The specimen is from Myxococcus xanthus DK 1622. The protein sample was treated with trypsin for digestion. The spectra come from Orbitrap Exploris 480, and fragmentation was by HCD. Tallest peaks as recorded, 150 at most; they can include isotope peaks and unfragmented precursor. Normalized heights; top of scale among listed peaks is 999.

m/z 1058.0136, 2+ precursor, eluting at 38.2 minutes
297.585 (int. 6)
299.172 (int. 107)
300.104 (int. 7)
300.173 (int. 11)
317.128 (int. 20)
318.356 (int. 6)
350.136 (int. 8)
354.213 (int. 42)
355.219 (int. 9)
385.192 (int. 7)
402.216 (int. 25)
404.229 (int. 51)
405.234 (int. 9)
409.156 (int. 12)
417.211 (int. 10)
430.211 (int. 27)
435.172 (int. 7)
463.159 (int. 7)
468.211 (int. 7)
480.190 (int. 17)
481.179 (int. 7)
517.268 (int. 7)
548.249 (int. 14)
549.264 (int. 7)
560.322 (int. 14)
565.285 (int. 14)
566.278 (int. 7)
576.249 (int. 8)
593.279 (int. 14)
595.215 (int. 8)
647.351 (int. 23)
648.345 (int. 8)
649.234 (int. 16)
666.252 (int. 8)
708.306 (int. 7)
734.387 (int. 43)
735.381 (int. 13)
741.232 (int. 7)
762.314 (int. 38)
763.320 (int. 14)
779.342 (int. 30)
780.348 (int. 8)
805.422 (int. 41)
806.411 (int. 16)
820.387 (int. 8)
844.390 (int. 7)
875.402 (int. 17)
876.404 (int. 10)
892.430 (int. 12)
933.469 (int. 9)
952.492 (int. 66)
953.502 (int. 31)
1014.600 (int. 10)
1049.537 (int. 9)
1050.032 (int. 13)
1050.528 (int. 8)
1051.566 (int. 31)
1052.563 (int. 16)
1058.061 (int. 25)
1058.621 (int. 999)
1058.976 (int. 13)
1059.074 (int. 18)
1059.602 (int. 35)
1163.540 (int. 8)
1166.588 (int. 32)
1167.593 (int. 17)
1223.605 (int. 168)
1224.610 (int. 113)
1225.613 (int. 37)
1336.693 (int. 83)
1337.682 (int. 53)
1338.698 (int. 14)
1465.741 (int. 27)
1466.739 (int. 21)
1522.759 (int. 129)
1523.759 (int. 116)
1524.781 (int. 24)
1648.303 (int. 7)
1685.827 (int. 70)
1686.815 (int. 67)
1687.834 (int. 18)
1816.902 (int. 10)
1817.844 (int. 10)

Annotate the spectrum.
404.229 y3 | 560.322 y5 | 647.351 y6 | 734.387 y7 | 805.422 y8 | 952.492 y9 | 1051.566 y10 | 1166.588 y11 | 1223.605 y12 | 1336.693 y13 | 1465.741 y14 | 1522.759 y15 | 1685.827 y16 | 299.172 b3 | 430.211 b4 | 593.279 b5 | 779.342 b7 | 892.430 b8 | 1163.540 b11 | 576.249 b5-NH3 | 762.314 b7-NH3 | 875.402 b8-NH3 | 402.216 a4 | 565.285 a5 | 317.128 int. ANM | 350.136 int. YGE | 409.156 int. NMY | 480.190 int. ANMY | 481.179 int. MYGE | 300.173 b3 isotope | 405.234 y3 isotope | 763.320 b7-NH3 isotope | 780.348 b7 isotope | 876.404 b8-NH3 isotope | 953.502 y9 isotope | 1052.563 y10 isotope | 1167.593 y11 isotope | 1224.610 y12 isotope | 1225.613 y12 2nd isotope | 1466.739 y14 isotope | 1523.759 y15 isotope

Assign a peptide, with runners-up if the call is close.
IANMYGEIGDVFASSGVWAK, 0.99

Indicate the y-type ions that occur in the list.
y3, y5, y6, y7, y8, y9, y10, y11, y12, y13, y14, y15 and y16.

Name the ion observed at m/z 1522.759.
The peak at m/z 1522.759 belongs to y15, i.e. the last 15 residues (GEIGDVFASSGVWAK), charge 1+.

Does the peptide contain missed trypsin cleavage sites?
Missed cleavages: none.

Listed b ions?
b3, b4, b5, b7, b8 and b11.